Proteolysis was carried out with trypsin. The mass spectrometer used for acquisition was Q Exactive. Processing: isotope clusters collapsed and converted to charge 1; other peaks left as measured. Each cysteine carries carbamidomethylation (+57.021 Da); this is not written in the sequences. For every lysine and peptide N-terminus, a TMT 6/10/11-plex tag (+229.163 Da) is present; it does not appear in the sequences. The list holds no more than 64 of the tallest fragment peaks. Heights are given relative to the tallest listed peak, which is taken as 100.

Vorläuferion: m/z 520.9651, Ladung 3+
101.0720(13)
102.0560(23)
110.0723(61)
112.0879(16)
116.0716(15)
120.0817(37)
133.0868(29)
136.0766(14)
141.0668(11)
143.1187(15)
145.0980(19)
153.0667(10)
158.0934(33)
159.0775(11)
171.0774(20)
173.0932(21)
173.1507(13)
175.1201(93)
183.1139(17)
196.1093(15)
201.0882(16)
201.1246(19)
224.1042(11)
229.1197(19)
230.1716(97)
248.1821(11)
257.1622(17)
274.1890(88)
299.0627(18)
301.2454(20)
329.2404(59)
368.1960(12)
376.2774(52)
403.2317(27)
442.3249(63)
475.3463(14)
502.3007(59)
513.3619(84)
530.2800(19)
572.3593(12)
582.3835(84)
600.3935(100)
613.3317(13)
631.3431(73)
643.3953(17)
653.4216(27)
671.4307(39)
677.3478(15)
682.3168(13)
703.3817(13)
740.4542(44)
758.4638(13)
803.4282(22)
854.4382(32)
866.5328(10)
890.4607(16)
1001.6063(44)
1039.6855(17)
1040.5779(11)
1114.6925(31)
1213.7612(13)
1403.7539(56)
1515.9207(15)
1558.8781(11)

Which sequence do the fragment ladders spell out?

Precursor m/z 520.9651, charge 3+, neutral mass 1559.873 Da.

Reading the y ions from the C-terminus, with water plus a proton (19.018) as the start:
y1 175.1201: +156.1023 = R
y2 274.1890: +99.0689 = V
y3 403.2317: +129.0427 = E
y4 502.3007: +99.0690 = V
y5 631.3431: +129.0424 = E
y7 803.4282: +172.0851 = a mass that would fit A + T
y8 890.4607: +87.0325 = S
From the last y ion to the whole peptide (MH+): 670.42 = an unresolved gap

Stepping through the b ions from the N-terminus, beginning from a proton (1.007):
b1 329.2404: +328.2331 = V with the terminal +229.16
b2 442.3249: +113.0845 = L/I
b3 513.3619: +71.0370 = A
b4 600.3935: +87.0316 = S
b5 671.4307: +71.0372 = A
b6 758.4638: +87.0331 = S

The steps fix VLASAS<172.0851>EVEVR, where a mass stands for residues that they leave open. Read L as L or I.

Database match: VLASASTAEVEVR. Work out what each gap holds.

172.0851 Da is TA, whose residues add up to 172.085.
Its calculated mass is 1559.872 Da, and the precursor gives 1559.873.

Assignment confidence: 0.99
Ions assigned: 175.12 -> y1, 274.19 -> y2, 403.23 -> y3, 502.30 -> y4, 631.34 -> y5, 803.43 -> y7, 890.46 -> y8, 329.24 -> b1, 442.32 -> b2, 513.36 -> b3, 600.39 -> b4, 671.43 -> b5, 758.46 -> b6, 158.09 -> y1-NH3, 257.16 -> y2-NH3, 613.33 -> y5-H2O, 582.38 -> b4-H2O, 653.42 -> b5-H2O, 740.45 -> b6-H2O, 301.25 -> a1, 141.07 -> int. AS-H2O, 145.10 -> int. TA-CO, 159.08 -> int. AS, 173.09 -> int. TA, 201.09 -> int. AE, 201.12 -> int. EV-CO, 229.12 -> int. EV, 102.06 -> imm. E, 112.09 -> imm. R-NH3, 230.17 -> cleaved tag